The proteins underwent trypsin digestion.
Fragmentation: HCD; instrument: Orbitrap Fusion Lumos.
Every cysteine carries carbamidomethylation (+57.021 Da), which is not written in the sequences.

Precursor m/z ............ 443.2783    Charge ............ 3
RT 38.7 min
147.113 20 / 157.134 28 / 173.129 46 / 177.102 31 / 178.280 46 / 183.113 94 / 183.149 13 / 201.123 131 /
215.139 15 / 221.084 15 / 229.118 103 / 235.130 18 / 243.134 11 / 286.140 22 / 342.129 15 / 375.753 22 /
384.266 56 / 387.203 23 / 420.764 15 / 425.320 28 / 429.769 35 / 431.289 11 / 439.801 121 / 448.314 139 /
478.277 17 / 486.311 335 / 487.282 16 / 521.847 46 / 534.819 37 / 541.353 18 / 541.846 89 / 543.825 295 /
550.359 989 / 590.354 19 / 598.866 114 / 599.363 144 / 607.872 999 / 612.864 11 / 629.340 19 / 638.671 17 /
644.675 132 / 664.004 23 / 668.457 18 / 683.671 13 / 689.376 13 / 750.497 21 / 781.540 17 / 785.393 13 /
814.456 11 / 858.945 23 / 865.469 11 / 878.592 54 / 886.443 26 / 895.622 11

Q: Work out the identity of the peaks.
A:
147.113: y_1 +K
895.622: y_7
448.314: y_7^2+
521.847: y_8^2+ +F
550.359: y_9^2+ +G
607.872: y_10^2+ +D
229.118: b_2 +LD
286.140: b_3 +G
534.819: b_9^2+
668.457: y_5-17
781.540: y_6-17
878.592: y_7-17
439.801: y_7-17^2+
541.846: y_9-17^2+
598.866: y_10-18^2+
599.363: y_10-17^2+
201.123: a_2

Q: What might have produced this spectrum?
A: {"LDGFPLLRRLK": "99%"}

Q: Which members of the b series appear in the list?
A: b2, b3 and b9.

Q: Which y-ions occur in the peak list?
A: y1, y7, y8, y9 and y10.